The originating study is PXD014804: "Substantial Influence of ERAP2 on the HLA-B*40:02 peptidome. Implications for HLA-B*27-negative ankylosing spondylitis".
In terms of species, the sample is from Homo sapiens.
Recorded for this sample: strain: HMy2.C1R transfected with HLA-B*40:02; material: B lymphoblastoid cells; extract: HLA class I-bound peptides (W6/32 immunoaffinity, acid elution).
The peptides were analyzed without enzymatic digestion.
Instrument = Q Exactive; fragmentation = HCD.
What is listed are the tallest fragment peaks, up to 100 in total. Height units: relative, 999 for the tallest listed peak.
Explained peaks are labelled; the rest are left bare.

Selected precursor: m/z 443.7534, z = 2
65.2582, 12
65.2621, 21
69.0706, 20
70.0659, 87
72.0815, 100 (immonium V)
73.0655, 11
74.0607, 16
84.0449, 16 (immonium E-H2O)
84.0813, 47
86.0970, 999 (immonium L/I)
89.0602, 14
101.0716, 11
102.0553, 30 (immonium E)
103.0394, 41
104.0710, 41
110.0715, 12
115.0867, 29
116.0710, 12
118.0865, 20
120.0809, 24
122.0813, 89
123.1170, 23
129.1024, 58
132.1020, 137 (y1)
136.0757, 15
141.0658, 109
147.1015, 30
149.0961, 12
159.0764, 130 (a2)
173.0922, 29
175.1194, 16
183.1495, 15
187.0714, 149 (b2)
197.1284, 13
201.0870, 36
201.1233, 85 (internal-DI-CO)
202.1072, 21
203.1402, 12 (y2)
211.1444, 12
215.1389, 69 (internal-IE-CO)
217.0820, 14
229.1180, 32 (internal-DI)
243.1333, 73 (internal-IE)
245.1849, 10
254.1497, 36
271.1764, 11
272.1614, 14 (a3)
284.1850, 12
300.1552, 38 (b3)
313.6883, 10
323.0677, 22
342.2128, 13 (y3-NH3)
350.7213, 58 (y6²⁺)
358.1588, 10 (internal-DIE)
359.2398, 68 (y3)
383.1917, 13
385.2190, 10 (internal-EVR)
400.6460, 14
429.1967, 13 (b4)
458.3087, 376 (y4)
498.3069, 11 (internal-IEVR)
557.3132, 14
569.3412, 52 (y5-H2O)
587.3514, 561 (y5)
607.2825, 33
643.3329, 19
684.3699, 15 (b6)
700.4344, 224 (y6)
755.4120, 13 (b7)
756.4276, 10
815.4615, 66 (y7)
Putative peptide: ADIEVRAL (prob. 0.99)
Modifications: none
Formula: C38H67N11O13
Calculated monoisotopic mass: 885.4920 Da
Share of listed intensity explained: 75%
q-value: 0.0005
From protein: 5-taurinomethyluridine-[tRNA] synthase subunit GTPB3, mitochondrial (GTPBP3, Q969Y2)
Protein positions: 222-229
Taxon: Homo sapiens
Observed mass: 885.492 Da